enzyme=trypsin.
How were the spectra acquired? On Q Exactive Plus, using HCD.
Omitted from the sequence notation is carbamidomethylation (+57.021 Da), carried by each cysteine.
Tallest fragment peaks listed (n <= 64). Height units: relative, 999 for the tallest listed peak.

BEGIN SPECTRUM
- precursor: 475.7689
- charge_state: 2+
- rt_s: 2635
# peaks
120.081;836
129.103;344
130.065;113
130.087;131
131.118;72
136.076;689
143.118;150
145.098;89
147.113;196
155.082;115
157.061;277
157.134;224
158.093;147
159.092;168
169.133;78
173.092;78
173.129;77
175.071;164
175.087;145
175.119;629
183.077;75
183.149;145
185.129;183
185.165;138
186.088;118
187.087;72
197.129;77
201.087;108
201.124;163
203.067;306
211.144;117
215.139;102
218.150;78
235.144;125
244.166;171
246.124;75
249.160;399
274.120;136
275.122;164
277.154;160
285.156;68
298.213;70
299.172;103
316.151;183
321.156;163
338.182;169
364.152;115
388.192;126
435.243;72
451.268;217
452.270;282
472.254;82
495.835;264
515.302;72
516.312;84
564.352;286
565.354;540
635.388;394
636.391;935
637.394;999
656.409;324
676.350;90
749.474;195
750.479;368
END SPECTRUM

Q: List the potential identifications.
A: SDIAILYR, 99%

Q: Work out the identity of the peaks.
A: immonium Y at 136.076 | y(1) at 175.119 | y(5) at 635.388 | b(2) at 203.067 | y(4) at 564.352 | y(3) at 451.268 | b(3) at 316.151 | y(2) at 338.182 | a(2) at 175.071 | y(2)-NH3 at 321.156 | y(1)-NH3 at 158.093 | internal IAI at 298.213

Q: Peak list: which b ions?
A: b2 and b3.

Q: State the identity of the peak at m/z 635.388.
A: Ion y(5) is the peak at m/z 635.388: the last 5 residues (AILYR), charge 1+.

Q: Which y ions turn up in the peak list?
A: y1, y2, y3, y4 and y5.